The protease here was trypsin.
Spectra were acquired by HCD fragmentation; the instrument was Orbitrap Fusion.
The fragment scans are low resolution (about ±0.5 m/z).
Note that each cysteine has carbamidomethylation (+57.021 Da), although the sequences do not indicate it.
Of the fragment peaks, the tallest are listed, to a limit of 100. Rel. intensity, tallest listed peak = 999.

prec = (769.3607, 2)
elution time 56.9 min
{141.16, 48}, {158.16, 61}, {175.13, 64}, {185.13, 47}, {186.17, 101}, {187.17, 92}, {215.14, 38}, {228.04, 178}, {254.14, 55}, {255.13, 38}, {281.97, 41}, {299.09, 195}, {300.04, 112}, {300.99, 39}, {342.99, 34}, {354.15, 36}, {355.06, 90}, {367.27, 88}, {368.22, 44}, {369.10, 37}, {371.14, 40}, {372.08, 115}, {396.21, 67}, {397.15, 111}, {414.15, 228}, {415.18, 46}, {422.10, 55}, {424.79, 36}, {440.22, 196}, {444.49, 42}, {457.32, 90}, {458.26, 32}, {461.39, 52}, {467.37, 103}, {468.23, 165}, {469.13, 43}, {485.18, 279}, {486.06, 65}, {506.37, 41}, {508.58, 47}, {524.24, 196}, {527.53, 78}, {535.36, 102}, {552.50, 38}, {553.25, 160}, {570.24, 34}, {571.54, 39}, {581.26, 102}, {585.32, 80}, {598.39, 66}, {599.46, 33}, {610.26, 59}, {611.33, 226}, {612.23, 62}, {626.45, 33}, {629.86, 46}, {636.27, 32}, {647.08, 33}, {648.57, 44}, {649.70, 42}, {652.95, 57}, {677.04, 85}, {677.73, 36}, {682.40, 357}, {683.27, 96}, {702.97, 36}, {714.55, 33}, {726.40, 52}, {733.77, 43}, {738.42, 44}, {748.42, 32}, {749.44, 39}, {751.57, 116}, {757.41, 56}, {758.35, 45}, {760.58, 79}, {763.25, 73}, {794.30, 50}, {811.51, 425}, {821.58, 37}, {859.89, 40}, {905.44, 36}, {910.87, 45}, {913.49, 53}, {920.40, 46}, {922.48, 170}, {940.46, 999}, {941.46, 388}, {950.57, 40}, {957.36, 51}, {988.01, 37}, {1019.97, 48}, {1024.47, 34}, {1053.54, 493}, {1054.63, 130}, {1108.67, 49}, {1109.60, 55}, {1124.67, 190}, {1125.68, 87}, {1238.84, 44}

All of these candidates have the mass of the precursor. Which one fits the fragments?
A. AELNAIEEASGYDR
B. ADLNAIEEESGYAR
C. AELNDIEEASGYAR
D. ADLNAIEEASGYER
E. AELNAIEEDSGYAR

Option: D; peptide: ADLNAIEEASGYER. Series b and y, matched ions: 4 for A, 15 for B, 3 for C, 17 for D and 4 for E.

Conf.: confident, 99%
Peak annotations:
940.46	y8
1053.54	y9
811.51	y7
941.46	y8 13C
682.40	y6
485.18	b5
414.15	b4
611.33	y5
524.24	y4
1124.67	y10
922.48	y8-H2O
468.23	b5-NH3
1054.63	y9 13C
397.15	b4-NH3
467.37	y3 or b5-H2O
581.26	b6-NH3
683.27	y6 13C
457.32	a5
1125.68	y10 13C
396.21	b4-H2O
598.39	b6
486.06	b5 13C
175.13	y1
612.23	y5 13C
158.16	y1-NH3
415.18	b4 13C
469.13	b5-NH3 13C
506.37	y4-H2O
599.46	b6 13C